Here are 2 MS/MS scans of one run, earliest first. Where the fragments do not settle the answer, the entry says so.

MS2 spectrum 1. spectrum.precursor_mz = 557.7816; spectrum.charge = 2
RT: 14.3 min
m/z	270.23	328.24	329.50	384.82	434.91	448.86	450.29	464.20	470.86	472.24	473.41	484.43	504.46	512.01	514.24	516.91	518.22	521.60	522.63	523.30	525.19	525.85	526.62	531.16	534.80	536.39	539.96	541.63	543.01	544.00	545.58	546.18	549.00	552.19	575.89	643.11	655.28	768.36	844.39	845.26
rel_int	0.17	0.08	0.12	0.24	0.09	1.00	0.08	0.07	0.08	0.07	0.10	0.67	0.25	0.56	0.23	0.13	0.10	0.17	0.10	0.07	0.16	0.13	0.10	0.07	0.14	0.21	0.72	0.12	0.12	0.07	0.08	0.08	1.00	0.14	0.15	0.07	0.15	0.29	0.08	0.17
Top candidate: unknown

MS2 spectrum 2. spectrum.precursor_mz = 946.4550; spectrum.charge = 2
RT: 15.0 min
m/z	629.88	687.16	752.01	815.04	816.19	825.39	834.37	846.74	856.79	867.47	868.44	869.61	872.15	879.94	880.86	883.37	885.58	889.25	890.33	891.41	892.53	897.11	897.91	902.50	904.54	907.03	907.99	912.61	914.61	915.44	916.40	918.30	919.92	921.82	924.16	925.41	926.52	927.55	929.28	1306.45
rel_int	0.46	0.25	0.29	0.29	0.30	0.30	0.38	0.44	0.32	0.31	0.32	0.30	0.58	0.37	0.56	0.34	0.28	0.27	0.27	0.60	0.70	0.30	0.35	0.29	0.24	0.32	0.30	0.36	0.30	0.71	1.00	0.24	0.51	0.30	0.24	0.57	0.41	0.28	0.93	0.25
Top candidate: unknown

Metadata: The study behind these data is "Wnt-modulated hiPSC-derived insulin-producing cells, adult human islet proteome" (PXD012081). Species: Homo sapiens. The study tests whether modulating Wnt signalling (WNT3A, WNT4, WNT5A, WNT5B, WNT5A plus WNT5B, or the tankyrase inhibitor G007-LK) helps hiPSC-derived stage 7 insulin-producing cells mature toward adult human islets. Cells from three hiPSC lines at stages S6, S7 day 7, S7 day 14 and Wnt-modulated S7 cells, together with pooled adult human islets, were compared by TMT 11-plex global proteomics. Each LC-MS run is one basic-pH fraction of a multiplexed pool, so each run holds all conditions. Sample conditions: run type: fraction series; material: hiPSC-derived pancreatic endocrine cells and adult pancreatic islets (mixed in TMT pool); extract: basic pH reversed-phase peptide fraction. Digestion: trypsin. MS2 spectra: CID, acquired on Orbitrap Fusion. Low-resolution MS/MS; allow 0.5 m/z on fragment masses.